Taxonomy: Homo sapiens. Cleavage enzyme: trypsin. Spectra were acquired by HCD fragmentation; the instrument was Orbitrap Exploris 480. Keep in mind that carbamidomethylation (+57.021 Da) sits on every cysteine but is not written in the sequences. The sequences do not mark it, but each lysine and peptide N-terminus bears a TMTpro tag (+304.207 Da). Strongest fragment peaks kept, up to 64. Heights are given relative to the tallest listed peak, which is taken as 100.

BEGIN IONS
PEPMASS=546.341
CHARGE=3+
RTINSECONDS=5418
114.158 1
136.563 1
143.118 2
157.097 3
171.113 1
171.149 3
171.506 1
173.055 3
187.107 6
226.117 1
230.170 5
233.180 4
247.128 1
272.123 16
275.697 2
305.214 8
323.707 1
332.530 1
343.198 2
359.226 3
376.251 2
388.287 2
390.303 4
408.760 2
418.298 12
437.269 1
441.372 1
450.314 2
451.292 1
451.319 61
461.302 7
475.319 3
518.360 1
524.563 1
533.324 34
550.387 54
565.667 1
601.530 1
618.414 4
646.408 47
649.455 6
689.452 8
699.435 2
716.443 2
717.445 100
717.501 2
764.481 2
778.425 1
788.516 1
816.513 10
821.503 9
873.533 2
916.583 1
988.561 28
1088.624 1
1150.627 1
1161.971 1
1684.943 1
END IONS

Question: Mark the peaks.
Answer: 451.32 (y1 +K); 550.39 (y2 +V); 275.70 (y2++); 649.46 (y3 +V); 764.48 (y4 +D); 821.50 (y5 +G); 418.30 (b1 +I); 533.32 (b2 +D); 646.41 (b3 +L); 717.45 (b4 +A); 816.51 (b5 +V); 873.53 (b6 +G); 988.56 (b7 +D); 699.44 (b4-H2O); 390.30 (a1); 618.41 (a3); 689.45 (a4); 788.52 (a5); 143.12 (internal AV-CO); 157.10 (internal VG); 171.11 (internal AV); 173.06 (internal GD); 272.12 (internal VGD); 305.21 (cleaved tag)

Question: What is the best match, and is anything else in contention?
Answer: IDLAVGDVVK, probability 0.99